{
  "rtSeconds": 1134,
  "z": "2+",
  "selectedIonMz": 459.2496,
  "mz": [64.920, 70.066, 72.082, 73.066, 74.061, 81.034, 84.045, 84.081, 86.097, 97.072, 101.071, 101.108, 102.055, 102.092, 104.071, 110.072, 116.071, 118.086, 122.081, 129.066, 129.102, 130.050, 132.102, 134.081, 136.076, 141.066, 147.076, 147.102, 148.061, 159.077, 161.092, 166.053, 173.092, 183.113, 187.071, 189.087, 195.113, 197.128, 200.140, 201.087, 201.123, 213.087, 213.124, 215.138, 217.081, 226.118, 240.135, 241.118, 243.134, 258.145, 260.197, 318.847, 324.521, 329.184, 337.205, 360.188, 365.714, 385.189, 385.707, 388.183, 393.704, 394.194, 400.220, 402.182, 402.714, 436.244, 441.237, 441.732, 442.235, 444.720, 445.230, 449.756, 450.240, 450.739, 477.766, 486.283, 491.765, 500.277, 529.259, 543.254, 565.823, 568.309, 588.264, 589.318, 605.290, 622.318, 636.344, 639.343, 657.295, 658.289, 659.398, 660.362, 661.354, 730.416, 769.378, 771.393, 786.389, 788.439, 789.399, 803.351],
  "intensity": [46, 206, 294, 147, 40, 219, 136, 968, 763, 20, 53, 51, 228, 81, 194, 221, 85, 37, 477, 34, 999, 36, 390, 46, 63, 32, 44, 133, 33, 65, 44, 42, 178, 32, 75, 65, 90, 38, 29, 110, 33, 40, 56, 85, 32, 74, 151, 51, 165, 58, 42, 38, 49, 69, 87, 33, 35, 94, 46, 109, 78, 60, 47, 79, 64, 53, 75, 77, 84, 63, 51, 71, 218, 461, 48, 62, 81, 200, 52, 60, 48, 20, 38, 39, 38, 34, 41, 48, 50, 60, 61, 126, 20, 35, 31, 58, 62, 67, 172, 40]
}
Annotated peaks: y1 +I at 132.102, y6 at 589.318, y7 +A at 660.362, y8 +E at 789.399, b2 +KE at 258.145, b3 +A at 329.184, b4 +A at 400.220, b5 +E at 529.259, b8 +SGI at 786.389, b8++ at 393.704, y5-H2O at 500.277, y8-H2O at 771.393, b2-H2O at 240.135, b2-NH3 at 241.118, b8-NH3 at 769.378, b8-NH3++ at 385.189, a1 at 101.108, precursor-H2O++ at 450.240, precursor-NH3++ at 450.739, imm. E-H2O at 84.045, imm. K-NH3 at 84.081, imm. L/I at 86.097, imm. E at 102.055
Proposed sequence: KEAAESGII (confidence 98%)
Modified residues: none
Chemical formula: C39H68N10O15
Matched intensity: 40%
Residues whose order the peaks leave open: S6-I8

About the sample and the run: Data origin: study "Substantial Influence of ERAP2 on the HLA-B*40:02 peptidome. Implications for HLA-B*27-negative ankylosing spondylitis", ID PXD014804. The sample was prepared from Homo sapiens. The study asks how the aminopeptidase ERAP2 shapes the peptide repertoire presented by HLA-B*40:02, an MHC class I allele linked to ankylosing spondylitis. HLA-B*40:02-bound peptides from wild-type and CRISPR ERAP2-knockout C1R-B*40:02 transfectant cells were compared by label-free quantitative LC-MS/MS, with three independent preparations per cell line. Experimental condition: strain: HMy2.C1R transfected with HLA-B*40:02; material: B lymphoblastoid cells; extract: HLA class I-bound peptides (W6/32 immunoaffinity, acid elution). The experiment did not involve protease digestion of the sample. The mass spectrometer used was Q Exactive, with HCD as the fragmentation method.